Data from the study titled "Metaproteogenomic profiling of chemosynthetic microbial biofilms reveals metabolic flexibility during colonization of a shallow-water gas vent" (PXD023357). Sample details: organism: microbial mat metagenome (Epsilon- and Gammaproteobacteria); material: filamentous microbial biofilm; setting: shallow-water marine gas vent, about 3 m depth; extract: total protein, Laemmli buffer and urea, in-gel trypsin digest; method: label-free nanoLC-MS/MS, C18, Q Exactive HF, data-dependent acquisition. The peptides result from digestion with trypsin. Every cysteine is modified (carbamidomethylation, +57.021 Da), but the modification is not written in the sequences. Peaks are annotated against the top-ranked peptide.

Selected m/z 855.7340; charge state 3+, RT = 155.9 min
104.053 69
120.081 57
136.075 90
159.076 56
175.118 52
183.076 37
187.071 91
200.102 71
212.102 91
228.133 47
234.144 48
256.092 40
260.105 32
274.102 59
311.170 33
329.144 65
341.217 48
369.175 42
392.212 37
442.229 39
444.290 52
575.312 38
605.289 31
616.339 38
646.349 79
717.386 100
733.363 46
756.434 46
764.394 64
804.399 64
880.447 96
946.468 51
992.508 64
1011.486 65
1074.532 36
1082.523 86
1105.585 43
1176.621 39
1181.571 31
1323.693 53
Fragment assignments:
- y2, 234.144
- y5, 575.312
- y6, 646.349
- y7, 717.386
- y8, 880.447
- y9, 1011.486
- y10, 1082.523
- b2, 200.102
- b3, 329.144
- b4, 442.229
- b5, 605.289
- b2-NH3, 183.076
- b10-H2O, 1074.532
- int. GE-CO, 159.076
- int. GE, 187.071
- int. NI, 228.133
- int. SGE-H2O, 256.092
- int. SGE, 274.102
- immonium M, 104.053
- immonium Y, 136.075
Sequence: AQEIYIVMSGEMMAMYAANNISK (99%)
PTMs: none; Monoisotopic mass: 2564.1783 Da; Error: +0.7 ppm; Cleavages seen: 11 of 22; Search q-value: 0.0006; Precursor neutral mass: 2564.180 Da; Residues the ladder does not order: A1-Q2, I6-M13, N19-I21, S22-K23